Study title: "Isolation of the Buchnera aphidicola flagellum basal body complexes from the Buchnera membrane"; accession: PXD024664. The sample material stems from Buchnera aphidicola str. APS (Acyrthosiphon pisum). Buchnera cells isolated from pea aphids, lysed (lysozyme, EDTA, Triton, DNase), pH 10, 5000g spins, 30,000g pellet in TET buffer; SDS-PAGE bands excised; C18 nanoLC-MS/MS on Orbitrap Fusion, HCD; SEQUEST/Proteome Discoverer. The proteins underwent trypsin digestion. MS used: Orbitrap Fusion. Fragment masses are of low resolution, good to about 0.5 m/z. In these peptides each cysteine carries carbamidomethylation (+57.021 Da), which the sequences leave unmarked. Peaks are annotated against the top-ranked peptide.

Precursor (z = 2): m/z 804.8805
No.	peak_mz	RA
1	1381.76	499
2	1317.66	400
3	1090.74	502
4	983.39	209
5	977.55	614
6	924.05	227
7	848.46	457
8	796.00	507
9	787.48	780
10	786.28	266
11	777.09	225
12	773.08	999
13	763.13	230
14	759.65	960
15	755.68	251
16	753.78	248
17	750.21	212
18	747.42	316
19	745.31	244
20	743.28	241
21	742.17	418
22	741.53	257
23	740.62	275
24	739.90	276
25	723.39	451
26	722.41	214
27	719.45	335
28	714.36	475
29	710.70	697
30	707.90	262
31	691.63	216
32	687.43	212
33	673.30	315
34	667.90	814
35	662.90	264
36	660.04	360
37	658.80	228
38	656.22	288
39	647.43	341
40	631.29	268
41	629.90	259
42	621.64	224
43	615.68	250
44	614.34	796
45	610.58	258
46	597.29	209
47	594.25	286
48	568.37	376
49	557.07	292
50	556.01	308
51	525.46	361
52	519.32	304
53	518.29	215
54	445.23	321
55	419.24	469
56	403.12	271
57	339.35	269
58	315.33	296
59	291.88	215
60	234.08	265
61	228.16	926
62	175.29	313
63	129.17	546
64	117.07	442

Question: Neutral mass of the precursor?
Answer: 1607.746 Da, where the mass equals 2 times (m/z − 1.00728).

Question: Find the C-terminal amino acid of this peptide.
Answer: It is lysine (K).

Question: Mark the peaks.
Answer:
m/z 234.08: y2 +SK
m/z 419.24: y4 +NA
m/z 518.29: y5 +V
m/z 719.45: y7 +SN
m/z 848.46: y8 +E
m/z 977.55: y9 +E
m/z 1090.74: y10 +L
m/z 1381.76: y13 +SGM[Oxidation]
m/z 691.63: y13 2+
m/z 755.68: y14 2+ +Q
m/z 228.16: b2 +VQ
m/z 315.33: b3 +S
m/z 519.32: b5 +GM[Oxidation]
m/z 129.17: y1-H2O
m/z 610.58: y11-H2O 2+
m/z 614.34: b6-H2O
m/z 796.00: prec-H2O 2+

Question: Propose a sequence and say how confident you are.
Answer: {"VQSGM[Oxidation]LEESNVNASK": "almost certain, 99%"}

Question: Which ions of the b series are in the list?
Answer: b2, b3 and b5.

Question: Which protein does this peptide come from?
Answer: Flagellar basal-body rod protein FlgF (flgF, P57423), residues 193 to 207.

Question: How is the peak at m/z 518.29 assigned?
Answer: m/z 518.29, ion y5, the last 5 residues (VNASK), charge 1+.